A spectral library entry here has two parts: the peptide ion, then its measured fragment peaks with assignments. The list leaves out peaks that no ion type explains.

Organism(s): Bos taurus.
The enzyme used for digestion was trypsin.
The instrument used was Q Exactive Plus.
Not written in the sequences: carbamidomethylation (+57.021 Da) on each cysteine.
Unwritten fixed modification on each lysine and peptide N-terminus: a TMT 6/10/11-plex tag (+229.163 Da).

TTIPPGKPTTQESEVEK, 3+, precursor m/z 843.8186
[230.170, 100.00] [whole tag];
[993.052, 61.99] [y14^2];
[432.265, 53.99] [b2];
[545.349, 49.24] [b3];
[376.275, 27.14] [y1];
[517.355, 23.75] [a3];
[1376.709, 17.38] [y10];
[577.371, 16.79] [b7^2];
[331.217, 16.74] [b1];
[944.526, 12.82] [y13^2];
[609.390, 11.88] [int(PPGK)];
[820.458, 11.18] [y5];
[505.318, 11.05] [y2];
[604.386, 9.75] [y3];
[527.340, 8.76] [b3-H2O];
[414.253, 8.33] [b2-H2O];
[303.223, 7.07] [a1];
[837.808, 6.80] [precursor-H2O^3];
[895.998, 6.80] [y12^2];
[404.271, 5.82] [a2]
Chance of being right: 99%

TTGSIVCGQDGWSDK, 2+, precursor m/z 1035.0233
[230.170, 100.00] [whole tag];
[376.275, 87.61] [y1];
[821.432, 48.58] [y5];
[576.317, 46.40] [b4];
[689.402, 36.17] [b5];
[1248.605, 29.42] [b10];
[788.471, 28.30] [b6];
[578.333, 25.96] [y3];
[331.218, 25.06] [b1];
[661.410, 17.40] [a5];
[1121.548, 16.57] [y8];
[1281.572, 16.10] [y9];
[1026.017, 15.16] [precursor-H2O^2];
[432.266, 14.50] [b2];
[1380.641, 14.37] [y10];
[303.223, 14.19] [a1];
[548.325, 13.42] [a4];
[1693.770, 12.89] [b14];
[489.289, 12.25] [b3];
[491.302, 11.16] [y2];
[936.467, 11.05] [y6];
[948.499, 10.67] [b7];
[1133.570, 6.15] [b9];
[1005.517, 5.27] [b8];
[764.418, 5.16] [y4];
[920.510, 4.72] [a7];
[159.091, 4.68] [immonium W]
Chance of being right: 99%

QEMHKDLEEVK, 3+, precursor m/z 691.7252
[230.170, 100.00] [whole tag];
[614.331, 47.74] [b6^2];
[376.276, 33.36] [y1];
[846.518, 23.12] [y5];
[110.071, 22.86] [immonium H];
[487.271, 19.95] [b2];
[358.227, 15.45] [b1];
[799.911, 13.10] [b9^2];
[475.343, 11.96] [y2];
[618.310, 11.47] [b3];
[604.389, 11.12] [y3];
[735.392, 10.28] [b8^2];
[733.428, 10.14] [y4];
[556.818, 8.99] [b5^2];
[858.462, 8.71] [y10^2];
[755.373, 8.52] [b4];
[685.717, 6.96] [precursor-H2O^3];
[1227.647, 6.89] [b6];
[459.276, 6.02] [a2];
[728.432, 6.00] [y8^2];
[330.234, 5.79] [a1];
[793.947, 5.49] [y9^2]
Chance of being right: 99%